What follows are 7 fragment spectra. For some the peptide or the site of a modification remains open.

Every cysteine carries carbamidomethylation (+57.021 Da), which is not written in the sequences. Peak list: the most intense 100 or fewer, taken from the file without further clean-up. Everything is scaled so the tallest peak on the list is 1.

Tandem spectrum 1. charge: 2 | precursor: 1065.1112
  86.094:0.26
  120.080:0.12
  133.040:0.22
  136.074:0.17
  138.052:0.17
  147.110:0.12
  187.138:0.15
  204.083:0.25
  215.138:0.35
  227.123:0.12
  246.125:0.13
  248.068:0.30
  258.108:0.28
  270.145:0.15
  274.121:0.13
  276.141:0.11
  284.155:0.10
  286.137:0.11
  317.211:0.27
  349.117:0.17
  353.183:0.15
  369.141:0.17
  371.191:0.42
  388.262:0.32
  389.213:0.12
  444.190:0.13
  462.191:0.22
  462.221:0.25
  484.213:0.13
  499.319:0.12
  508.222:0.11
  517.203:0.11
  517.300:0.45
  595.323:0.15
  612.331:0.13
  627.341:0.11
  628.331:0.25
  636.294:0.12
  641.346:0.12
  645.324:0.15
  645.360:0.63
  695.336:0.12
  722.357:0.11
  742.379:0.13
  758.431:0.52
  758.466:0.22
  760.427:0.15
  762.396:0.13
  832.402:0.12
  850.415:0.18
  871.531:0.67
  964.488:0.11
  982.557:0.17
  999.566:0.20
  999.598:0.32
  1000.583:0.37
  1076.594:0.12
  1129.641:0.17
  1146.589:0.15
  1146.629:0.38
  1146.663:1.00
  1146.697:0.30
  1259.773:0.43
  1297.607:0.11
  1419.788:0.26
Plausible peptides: unassigned

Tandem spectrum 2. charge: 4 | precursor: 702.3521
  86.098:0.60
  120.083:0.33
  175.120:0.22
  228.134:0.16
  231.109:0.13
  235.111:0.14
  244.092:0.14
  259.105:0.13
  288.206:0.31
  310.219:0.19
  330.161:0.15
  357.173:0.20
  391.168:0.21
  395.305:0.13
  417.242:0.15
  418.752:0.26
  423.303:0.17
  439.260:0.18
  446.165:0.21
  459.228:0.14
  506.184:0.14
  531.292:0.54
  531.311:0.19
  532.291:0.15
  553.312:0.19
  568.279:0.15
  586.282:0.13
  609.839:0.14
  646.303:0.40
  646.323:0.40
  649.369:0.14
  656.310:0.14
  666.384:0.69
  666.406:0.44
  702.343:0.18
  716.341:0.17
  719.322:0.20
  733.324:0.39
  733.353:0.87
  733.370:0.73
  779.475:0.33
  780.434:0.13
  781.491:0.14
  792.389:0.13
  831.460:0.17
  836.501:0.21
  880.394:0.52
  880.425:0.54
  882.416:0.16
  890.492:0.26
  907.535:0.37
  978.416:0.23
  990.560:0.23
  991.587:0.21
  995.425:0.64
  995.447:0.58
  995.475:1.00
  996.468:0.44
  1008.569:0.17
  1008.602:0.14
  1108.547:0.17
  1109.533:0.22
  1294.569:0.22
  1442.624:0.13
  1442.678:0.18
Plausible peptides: no confident match

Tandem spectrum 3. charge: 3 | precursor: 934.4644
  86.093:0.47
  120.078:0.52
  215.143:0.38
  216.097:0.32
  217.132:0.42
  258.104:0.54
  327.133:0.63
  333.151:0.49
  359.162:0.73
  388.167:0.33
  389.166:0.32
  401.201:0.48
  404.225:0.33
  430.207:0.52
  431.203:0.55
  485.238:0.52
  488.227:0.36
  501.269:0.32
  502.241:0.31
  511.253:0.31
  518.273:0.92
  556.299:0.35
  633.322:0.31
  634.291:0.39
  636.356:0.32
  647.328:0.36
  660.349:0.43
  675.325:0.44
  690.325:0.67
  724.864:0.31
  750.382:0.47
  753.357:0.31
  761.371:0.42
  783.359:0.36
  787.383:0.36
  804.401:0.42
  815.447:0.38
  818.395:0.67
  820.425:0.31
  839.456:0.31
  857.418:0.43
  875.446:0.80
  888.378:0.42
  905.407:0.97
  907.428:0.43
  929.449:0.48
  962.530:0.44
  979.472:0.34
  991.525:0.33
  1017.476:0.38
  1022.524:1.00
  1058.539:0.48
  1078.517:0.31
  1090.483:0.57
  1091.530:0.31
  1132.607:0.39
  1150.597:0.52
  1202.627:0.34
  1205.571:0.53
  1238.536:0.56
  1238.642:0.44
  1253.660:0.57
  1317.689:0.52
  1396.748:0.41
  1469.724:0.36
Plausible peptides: no peptide assigned

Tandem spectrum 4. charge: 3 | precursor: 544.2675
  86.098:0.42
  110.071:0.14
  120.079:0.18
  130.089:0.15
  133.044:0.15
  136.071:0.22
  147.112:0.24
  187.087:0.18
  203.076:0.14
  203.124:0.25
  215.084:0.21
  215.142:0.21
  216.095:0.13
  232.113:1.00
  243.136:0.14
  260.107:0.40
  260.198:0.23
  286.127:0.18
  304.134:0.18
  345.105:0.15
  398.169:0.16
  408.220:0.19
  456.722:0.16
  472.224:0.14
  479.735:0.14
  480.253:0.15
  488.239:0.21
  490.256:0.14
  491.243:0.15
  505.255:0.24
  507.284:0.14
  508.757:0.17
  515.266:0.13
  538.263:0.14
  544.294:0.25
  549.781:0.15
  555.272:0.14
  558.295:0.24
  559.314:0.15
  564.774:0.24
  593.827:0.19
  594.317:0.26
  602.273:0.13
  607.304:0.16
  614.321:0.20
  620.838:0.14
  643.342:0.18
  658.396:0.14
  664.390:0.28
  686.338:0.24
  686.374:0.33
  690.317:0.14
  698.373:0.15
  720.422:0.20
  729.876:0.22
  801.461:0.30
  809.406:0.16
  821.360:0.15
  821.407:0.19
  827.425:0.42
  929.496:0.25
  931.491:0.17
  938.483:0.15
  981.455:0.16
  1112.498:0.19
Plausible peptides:
#1 CVMATLQHTAEEIK (50%)
Annotated peaks: 232.113 -> a2, 827.425 -> y7, 86.098 -> imm(L/I), 260.107 -> b2, 147.112 -> y1, 686.338 -> y12 2+, 260.198 -> y2, 304.134 -> int. MAT, 809.406 -> y7-H2O, 130.089 -> y1-NH3, 133.044 -> a1, 620.838 -> y11 2+, 538.263 -> parent-H2O 3+, 110.071 -> imm(H)

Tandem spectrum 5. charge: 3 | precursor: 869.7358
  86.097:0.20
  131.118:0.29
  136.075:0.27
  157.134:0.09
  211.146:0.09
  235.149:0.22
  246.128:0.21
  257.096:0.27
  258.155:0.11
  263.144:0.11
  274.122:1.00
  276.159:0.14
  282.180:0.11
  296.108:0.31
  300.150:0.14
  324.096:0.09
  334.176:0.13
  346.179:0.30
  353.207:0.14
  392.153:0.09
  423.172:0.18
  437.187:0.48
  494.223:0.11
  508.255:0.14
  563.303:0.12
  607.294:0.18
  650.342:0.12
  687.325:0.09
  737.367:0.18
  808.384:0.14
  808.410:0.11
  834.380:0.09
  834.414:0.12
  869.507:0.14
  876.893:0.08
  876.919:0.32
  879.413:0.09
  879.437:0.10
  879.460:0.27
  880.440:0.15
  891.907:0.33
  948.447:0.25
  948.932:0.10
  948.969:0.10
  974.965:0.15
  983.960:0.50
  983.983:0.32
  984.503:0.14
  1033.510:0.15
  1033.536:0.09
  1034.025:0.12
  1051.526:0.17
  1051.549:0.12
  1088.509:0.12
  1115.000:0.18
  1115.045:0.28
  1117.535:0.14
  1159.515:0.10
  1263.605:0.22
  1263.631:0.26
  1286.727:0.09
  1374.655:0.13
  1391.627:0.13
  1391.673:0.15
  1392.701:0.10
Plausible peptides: no confident match

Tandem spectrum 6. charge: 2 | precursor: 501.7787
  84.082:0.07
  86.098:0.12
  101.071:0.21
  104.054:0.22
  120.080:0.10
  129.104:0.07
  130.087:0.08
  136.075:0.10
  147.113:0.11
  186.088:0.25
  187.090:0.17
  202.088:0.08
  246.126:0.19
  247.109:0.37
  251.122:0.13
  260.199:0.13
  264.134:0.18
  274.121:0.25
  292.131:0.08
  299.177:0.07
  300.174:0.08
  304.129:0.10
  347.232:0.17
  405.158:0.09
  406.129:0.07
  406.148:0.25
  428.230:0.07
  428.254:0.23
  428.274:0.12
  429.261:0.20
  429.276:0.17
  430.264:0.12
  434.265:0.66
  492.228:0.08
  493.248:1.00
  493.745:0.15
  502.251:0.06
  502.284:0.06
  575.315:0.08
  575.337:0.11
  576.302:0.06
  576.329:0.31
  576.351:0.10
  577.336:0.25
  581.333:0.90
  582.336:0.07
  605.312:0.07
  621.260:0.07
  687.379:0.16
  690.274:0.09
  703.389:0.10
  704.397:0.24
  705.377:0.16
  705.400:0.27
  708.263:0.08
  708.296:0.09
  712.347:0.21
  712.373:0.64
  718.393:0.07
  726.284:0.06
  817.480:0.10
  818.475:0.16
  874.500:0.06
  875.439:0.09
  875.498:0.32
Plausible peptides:
#1 GQLQTLSQK (80%)
Annotated peaks: 186.088 -> b2, 704.397 -> y6, 101.071 -> imm(Q), 86.098 -> imm(L/I), 147.113 -> y1, 817.480 -> y7, 130.087 -> y1-NH3, 129.104 -> y1-H2O, 84.082 -> imm(K-NH3)

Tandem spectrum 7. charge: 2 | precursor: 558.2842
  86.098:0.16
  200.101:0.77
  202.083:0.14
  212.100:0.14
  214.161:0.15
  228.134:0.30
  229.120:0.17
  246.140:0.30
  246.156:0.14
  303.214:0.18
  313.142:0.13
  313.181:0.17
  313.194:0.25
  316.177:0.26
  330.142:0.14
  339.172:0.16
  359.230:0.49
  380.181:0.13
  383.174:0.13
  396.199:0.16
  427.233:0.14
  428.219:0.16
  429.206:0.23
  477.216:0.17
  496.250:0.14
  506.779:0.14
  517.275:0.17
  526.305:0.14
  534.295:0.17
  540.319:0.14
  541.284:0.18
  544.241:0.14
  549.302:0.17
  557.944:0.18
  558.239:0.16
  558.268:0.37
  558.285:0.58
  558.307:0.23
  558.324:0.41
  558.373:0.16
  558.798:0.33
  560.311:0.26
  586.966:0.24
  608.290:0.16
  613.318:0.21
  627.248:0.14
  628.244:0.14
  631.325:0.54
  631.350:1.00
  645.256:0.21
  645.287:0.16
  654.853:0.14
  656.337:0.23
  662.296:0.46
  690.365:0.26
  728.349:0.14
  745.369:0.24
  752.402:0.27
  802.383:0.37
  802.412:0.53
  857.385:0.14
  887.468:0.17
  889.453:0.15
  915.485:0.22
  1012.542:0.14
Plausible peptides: no confident match

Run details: The sample material stems from Homo sapiens. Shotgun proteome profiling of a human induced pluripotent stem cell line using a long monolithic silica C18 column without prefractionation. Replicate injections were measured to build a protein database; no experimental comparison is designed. For digestion, trypsin was used. Instrument: TripleTOF 5600.